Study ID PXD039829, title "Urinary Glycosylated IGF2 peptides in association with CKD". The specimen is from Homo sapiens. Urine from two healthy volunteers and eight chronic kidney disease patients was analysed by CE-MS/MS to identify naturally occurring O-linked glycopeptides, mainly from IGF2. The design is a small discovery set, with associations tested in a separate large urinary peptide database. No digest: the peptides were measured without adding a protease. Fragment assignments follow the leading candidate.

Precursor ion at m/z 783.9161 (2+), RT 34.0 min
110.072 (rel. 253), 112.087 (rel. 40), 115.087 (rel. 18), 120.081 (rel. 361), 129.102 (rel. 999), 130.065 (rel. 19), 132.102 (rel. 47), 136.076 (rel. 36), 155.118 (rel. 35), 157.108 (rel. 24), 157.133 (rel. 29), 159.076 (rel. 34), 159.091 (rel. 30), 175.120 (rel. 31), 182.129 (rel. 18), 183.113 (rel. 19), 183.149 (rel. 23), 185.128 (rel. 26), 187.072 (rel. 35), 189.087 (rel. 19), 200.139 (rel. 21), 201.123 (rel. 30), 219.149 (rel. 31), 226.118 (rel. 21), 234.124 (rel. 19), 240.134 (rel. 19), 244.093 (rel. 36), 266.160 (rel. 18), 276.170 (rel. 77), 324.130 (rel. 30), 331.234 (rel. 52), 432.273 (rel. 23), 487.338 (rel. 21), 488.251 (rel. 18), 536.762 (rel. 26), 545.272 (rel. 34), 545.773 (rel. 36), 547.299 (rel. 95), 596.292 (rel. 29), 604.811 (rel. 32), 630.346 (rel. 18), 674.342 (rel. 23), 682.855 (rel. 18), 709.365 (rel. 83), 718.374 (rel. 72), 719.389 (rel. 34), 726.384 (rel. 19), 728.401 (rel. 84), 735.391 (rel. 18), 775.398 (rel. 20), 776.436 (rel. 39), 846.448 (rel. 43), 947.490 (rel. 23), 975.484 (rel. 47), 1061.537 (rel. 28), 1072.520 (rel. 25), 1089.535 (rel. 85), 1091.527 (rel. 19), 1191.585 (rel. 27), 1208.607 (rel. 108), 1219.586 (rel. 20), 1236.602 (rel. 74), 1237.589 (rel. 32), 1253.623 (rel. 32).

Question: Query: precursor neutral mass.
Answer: By the relation M = (m/z − 1.00728) × 2, M is 1565.818 Da.

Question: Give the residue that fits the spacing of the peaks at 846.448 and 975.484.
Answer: The residue mass of glutamate (E) is 129.043, which matches the gap of 129.036.

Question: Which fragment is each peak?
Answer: 120.08 [imm(F)]; 1208.61 [a10]; 547.30 [b4]; 1089.54 [b9]; 709.37 [b12-H2O 2+]; 1236.60 [b10]; 718.37 [b12 2+]; 331.23 [y3]; 132.10 [y1]; 975.48 [b8]; 846.45 [b7]; 112.09 [imm(R-NH3)]; 545.77 [b9 2+ M+1]; 545.27 [b9 2+]; 1061.54 [a9]; 185.13 [y2-H2O]; 536.76 [b9-NH3 2+]; 1072.52 [b9-NH3]; 947.49 [a8]; 432.27 [b3]; 674.34 [b11-NH3 2+]; 1219.59 [b10-NH3]; 775.40 [precursor-NH3 2+]; 488.25 [b8 2+]; 682.86 [b11 2+]

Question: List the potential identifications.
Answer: RFKDLGEENFKAL - very high, 99%

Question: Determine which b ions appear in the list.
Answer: b3, b4, b7, b8, b9, b10, b11 and b12.

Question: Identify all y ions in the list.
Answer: y1 and y3.

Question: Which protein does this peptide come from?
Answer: Albumin (ALB, P02768), residues 34 to 46.